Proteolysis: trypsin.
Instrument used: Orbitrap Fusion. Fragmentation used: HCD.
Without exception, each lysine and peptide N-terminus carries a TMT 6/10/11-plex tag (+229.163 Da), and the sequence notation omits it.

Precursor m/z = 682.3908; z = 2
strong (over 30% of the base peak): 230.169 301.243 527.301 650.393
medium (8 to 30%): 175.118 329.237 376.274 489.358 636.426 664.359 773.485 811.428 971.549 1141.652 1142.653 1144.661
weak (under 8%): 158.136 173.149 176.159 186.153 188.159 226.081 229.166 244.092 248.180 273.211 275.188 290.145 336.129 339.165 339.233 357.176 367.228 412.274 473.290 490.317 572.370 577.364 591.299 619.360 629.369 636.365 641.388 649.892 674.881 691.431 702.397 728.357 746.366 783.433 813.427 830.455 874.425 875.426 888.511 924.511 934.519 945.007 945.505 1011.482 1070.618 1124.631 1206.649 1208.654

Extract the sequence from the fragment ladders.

Converting the precursor at m/z 682.3908 (2+) to neutral mass gives 1362.767 Da.

From the C-terminus, the y series, with water plus one proton (19.018) as its origin:
y1 376.274: +357.256 = K(+229.16)
y2 489.358: +113.084 = L/I
y3 636.426: +147.068 = F
y4 773.485: +137.059 = H
y5 888.511: +115.026 = D
From the last y ion to the intact peptide (MH+): 475.26 = perhaps M(+15.99) + V, after taking off the terminal +229.16 (order unknown)

b series, read from the N-terminus, starting from a proton (1.007):
b1 329.237: +328.230 = V with the terminal +229.16
b3 591.299: +262.062 = perhaps D + M(+15.99), or M + M (order unknown)
b4 728.357: +137.058 = H
b5 875.426: +147.069 = F
How far from the last b ion to MH+ minus water? 470.34 = perhaps K(+229.16) + L/I (order unknown)

From b 329.237, y 888.511 and the neutral mass: 147.03 = M(+15.99)

The sequence assigned to this spectrum is VM(+15.99)DHFIK, and its computed mass is 1362.774 Da. These steps cannot tell L from I.

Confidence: confident
Fragment ions: parent-CH4SO 2+ 650.393; intact tag 230.169; a1 301.243; b3-CH4SO 527.301; y1 376.274; y4 773.485; y2 489.358; y3 636.426; b1 329.237; y6-CH4SO 971.549; b4-CH4SO 664.359; b5-CH4SO 811.428; b3 591.299; b6-CH4SO 924.511; y5 888.511; b5 875.426; b2-CH4SO 412.274; b4 728.357
Likely interfering peptide: HPLVEEVHQVEIDDR/3 at m/z 682.02, with y1 175.118; y2 290.145; b3 577.364; y6 746.366; y7 874.425; b6 934.519; y8 1011.482